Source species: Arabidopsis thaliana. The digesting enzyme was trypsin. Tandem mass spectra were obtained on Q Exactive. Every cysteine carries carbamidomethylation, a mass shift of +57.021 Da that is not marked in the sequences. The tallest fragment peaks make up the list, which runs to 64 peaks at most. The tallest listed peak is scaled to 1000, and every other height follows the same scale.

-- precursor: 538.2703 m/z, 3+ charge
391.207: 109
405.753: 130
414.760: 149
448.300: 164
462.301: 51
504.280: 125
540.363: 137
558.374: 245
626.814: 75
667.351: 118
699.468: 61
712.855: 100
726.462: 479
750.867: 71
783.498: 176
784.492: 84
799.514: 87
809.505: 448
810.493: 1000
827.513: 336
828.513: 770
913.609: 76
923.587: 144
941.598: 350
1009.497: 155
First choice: TSTADKDLNYLESR
P(correct): 90%
Molecular formula: C67H109N19O27 | Calculated mass: 1611.7740 Da | Precursor error: +9.3 ppm | Share of listed intensity explained: 10% | Cleavages seen: 5 of 13 | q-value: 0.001 | Order not shown by the fragments: T1-S2, T3-A4, D5-K6, D7-N9, L11-R14
Labelled peaks:
y4 504.28
y10(2+) 626.81
y5 667.35
y12(2+) 712.86
y8 1009.50